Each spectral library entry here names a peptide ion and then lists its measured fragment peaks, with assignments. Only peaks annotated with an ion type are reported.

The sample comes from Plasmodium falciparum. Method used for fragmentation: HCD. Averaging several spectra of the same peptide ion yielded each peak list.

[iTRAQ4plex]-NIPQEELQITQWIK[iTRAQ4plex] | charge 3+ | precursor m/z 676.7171
> {101.071, 12.10%} immonium Q
> {102.055, 14.90%} immonium E
> {145.109, 16.09%} whole tag
> {159.092, 17.02%} immonium W
> {197.129, 8.02%} int. IT-H2O
> {214.156, 4.64%} int. LQ-CO
> {215.140, 6.62%} int. IT
> {226.119, 10.82%} int. PQ
> {230.114, 16.53%} int. TQ
> {242.151, 11.43%} int. LQ
> {259.094, 6.54%} int. EE
> {259.153, 22.05%} b1
> {291.216, 100.00%} y1
> {344.243, 7.46%} a2
> {355.163, 9.98%} int. PQE
> {372.238, 51.27%} b2
> {404.301, 52.34%} y2
> {416.195, 5.04%} int. TQW
> {484.206, 13.72%} int. PQEE
> {590.382, 31.10%} y3
> {597.292, 6.60%} int. PQEEL
> {597.351, 16.78%} b4
> {701.415, 10.82%} y4-NH3
> {718.442, 6.45%} y4
> {725.349, 5.80%} int. PQEELQ
> {726.397, 16.08%} b5
> {819.490, 17.25%} y5
> {855.437, 35.64%} b6
> {932.576, 5.87%} y6
> {968.523, 9.46%} b7
> {1096.582, 8.83%} b8
Estimated confidence: firm

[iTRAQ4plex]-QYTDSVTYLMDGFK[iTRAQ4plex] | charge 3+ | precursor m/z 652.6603
> {104.053, 6.62%} immonium M
> {136.076, 100.00%} immonium Y
> {145.109, 18.49%} whole tag
> {183.114, 5.58%} int. VT-H2O
> {201.124, 6.81%} int. VT
> {237.125, 9.34%} int. YT-CO
> {265.120, 6.20%} int. YT
> {273.169, 8.40%} b1
> {291.216, 77.10%} y1
> {436.233, 6.66%} b2
> {438.286, 14.53%} y2
> {495.308, 58.40%} y3
> {610.336, 33.18%} y4
> {721.329, 14.51%} b5-H2O
> {739.342, 25.95%} b5
> {741.377, 30.83%} y5
> {820.399, 12.12%} b6-H2O
> {838.409, 10.02%} b6
> {854.462, 9.93%} y6
> {921.448, 42.70%} b7-H2O
> {939.460, 14.01%} b7
> {1084.510, 6.21%} b8-H2O
Estimated confidence: firm

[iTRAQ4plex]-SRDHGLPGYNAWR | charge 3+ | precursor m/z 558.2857
> {136.076, 7.12%} immonium Y
> {145.109, 5.31%} whole tag
> {155.082, 13.10%} int. PG
> {158.093, 4.62%} y1-NH3
> {159.092, 7.37%} immonium W
> {175.119, 23.38%} y1
> {195.088, 6.24%} int. HG
> {252.139, 14.79%} b3++
> {311.664, 4.69%} b4-H2O++
> {312.153, 5.70%} b4-NH3++
> {318.145, 4.33%} int. PGY
> {320.668, 16.21%} b4++
> {340.174, 10.96%} b5-H2O++
> {340.665, 12.78%} b5-NH3++
> {344.173, 5.07%} y2-NH3
> {349.179, 92.38%} b5++
> {361.199, 5.14%} y2
> {388.244, 3.76%} b2
> {405.721, 42.80%} b6++
> {432.211, 45.58%} y7++
> {482.758, 6.70%} b8++
> {486.245, 4.47%} b3-NH3
> {503.226, 4.82%} int. PGYNA
> {503.271, 22.08%} b3
> {546.280, 17.71%} y4
> {552.613, 5.15%} prec-NH3+++
> {621.312, 7.11%} b10++
> {640.329, 3.89%} b4
> {669.358, 3.81%} a5
> {680.323, 7.97%} b5-NH3
> {697.351, 32.84%} b5
> {709.343, 18.97%} y5
> {766.364, 58.01%} y6
> {782.441, 40.06%} a6
> {810.436, 34.67%} b6
> {846.393, 7.55%} y7-NH3
> {863.417, 100.00%} y7
> {1033.521, 4.01%} y9
Estimated confidence: firm

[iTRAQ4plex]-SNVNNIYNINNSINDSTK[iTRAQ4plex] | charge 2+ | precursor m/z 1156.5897
> {136.074, 19.81%} immonium Y
> {145.107, 39.23%} whole tag
> {184.070, 9.71%} int. NS-H2O
> {200.137, 9.29%} int. NI-CO
> {202.080, 8.80%} int. NS
> {204.144, 8.00%} a1
> {214.116, 4.41%} int. NV
> {228.132, 10.25%} int. NI
> {229.091, 25.78%} int. NN
> {230.075, 13.67%} int. ND
> {232.139, 17.42%} b1
> {278.111, 6.93%} int. YN
> {291.212, 99.17%} y1
> {342.174, 8.23%} int. NNI
> {346.181, 48.29%} b2
> {391.195, 3.61%} int. NIY
> {392.260, 27.20%} y2
> {417.255, 44.58%} a3
> {445.249, 53.66%} b3
> {461.281, 6.23%} y3-H2O
> {479.291, 76.27%} y3
> {531.296, 4.60%} a4
> {559.291, 44.17%} b4
> {576.312, 4.72%} y4-H2O
> {594.318, 20.17%} y4
> {645.339, 11.54%} a5
> {655.324, 4.22%} b5-H2O
> {656.308, 18.48%} b5-NH3
> {673.334, 100.00%} b5
> {691.336, 6.37%} y5-NH3
> {708.360, 37.65%} y5
> {758.425, 12.17%} a6
> {769.395, 7.92%} b6-NH3
> {786.418, 48.66%} b6
> {821.445, 12.96%} y6
> {908.477, 16.26%} y7
> {949.485, 10.86%} b7
> {1005.498, 2.98%} y8-NH3
> {1022.520, 9.49%} y8
> {1046.497, 6.28%} b8-NH3
> {1063.526, 12.74%} b8
> {1119.537, 7.09%} y9-NH3
> {1136.562, 20.26%} y9
> {1249.645, 6.60%} y10
> {1346.661, 5.05%} y11-NH3
Estimated confidence: firm

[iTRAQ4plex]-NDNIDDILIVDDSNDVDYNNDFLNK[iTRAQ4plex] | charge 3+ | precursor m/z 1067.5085
> {136.076, 33.62%} immonium Y
> {145.109, 21.08%} whole tag
> {184.072, 7.01%} int. SN-H2O
> {185.056, 6.29%} int. DS-H2O
> {199.181, 5.64%} int. IL-CO
> {200.140, 6.63%} int. NI-CO
> {201.124, 10.21%} int. ID-CO
> {202.083, 8.91%} int. SN
> {203.067, 5.79%} int. DS
> {215.103, 5.87%} int. VD
> {227.176, 5.70%} int. IL
> {228.135, 9.94%} int. NI
> {229.094, 12.52%} int. NN
> {229.119, 7.39%} int. ID
> {230.078, 16.00%} int. DN
> {231.062, 8.64%} int. DD
> {259.153, 6.08%} b1
> {291.216, 70.41%} y1
> {317.110, 8.62%} int. DSN
> {330.130, 6.08%} int. VDD
> {344.121, 5.91%} int. NND
> {374.180, 11.82%} b2
> {388.233, 9.80%} y2-NH3
> {405.259, 44.70%} y2
> {518.344, 24.08%} y3
> {665.414, 23.58%} y4
> {716.336, 20.67%} b5
> {780.442, 8.22%} y5
> {814.339, 5.99%} b6-NH3
> {831.363, 100.00%} b6
> {894.485, 8.41%} y6
> {916.453, 5.63%} a7
> {944.447, 60.25%} b7
> {1008.528, 9.00%} y7
> {1057.532, 38.48%} b8
> {1170.617, 7.92%} b9
> {1171.599, 10.83%} y8
> {1286.617, 9.19%} y9
Estimated confidence: firm